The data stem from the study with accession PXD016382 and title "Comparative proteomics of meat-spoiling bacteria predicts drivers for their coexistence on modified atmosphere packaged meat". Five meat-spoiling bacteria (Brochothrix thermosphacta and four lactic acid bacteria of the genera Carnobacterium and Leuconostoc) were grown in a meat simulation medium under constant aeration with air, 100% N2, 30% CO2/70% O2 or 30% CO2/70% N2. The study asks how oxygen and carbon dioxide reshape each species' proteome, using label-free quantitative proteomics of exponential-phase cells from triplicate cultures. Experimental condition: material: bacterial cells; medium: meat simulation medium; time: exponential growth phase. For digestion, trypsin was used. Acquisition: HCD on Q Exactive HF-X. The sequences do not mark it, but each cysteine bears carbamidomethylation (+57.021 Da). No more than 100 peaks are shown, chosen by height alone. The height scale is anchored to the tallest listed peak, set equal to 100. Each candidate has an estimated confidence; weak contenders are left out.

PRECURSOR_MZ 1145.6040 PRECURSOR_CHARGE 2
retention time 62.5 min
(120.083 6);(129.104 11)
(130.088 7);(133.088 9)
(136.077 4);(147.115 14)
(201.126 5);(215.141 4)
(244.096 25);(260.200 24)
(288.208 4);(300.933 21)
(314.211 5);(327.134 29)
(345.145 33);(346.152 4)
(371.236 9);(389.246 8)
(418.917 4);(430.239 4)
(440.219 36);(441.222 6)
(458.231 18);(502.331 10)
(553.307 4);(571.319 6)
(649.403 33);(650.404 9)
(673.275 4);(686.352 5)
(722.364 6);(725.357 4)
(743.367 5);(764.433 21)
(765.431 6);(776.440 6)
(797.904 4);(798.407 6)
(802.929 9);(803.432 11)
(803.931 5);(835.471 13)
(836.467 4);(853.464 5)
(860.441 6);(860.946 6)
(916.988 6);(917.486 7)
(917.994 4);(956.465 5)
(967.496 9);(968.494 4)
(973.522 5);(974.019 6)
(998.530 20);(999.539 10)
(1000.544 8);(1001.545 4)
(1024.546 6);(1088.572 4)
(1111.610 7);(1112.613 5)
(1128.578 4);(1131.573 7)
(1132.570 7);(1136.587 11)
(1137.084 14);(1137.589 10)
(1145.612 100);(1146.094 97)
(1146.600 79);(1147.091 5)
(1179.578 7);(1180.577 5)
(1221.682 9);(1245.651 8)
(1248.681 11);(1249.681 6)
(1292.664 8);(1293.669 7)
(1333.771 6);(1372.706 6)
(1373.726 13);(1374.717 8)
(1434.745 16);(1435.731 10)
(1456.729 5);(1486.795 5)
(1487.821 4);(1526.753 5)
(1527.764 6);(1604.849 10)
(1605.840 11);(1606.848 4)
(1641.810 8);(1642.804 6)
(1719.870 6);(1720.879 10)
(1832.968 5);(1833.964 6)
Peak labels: [(440.219, "b4-H2O"), (345.145, "b3"), (649.403, "y5"), (327.134, "b3-H2O"), (244.096, "b2"), (260.200, "y2"), (764.433, "y6"), (998.530, "y8"), (458.231, "b4"), (1434.745, "y12"), (1137.084, "parent-H2O^2 isotope"), (147.115, "y1"), (835.471, "y7"), (1605.840, "y14 isotope"), (803.432, "y14^2 isotope"), (129.104, "y1-H2O"), (1136.587, "parent-H2O^2"), (1248.681, "y10"), (999.539, "y8 isotope"), (1137.589, "parent-H2O^2 2nd isotope"), (1604.849, "y14"), (502.331, "y4"), (1720.879, "y15 isotope"), (650.404, "y5 isotope"), (371.236, "y3-H2O"), (802.929, "y14^2"), (1641.810, "b15"), (389.246, "y3"), (1292.664, "b12"), (1000.544, "y8 2nd isotope"), (1111.610, "y9"), (917.486, "y16^2 isotope"), (1293.669, "b12 isotope"), (1179.578, "b11"), (130.088, "y1-NH3"), (916.988, "y16^2"), (1249.681, "y10 isotope"), (765.431, "y6 isotope"), (1642.804, "b15 isotope"), (1719.870, "y15"), (1527.764, "b14 isotope"), (441.222, "b4-H2O isotope"), (1833.964, "y16 isotope"), (120.083, "immonium F"), (974.019, "y17^2 isotope"), (860.441, "y15^2"), (571.319, "b5"), (860.946, "y15^2 isotope"), (743.367, "b7"), (1180.577, "b11 isotope"), (973.522, "y17^2"), (1112.613, "y9 isotope"), (686.352, "b6"), (1526.753, "b14"), (803.931, "y14^2 2nd isotope"), (1832.968, "y16"), (1001.545, "y8 3rd isotope"), (725.357, "b7-H2O"), (215.141, "TI internal"), (836.467, "y7 isotope"), (1606.848, "y14 2nd isotope"), (553.307, "b5-H2O"), (917.994, "y16^2 2nd isotope"), (430.239, "a4"), (136.077, "immonium Y")]
Sequence: DQTIIDGLGEHIYAN[Deamidated]FLELK (99%)
Modified residues: deamidation on N15
Calculated monoisotopic mass: 2289.1529 Da
Precursor error: +17.7 ppm
Explained intensity: 57%
Cleavages seen: 17 of 19
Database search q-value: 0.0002
Protein's organism: Brochothrix thermosphacta
Precursor neutral mass: 2289.193 Da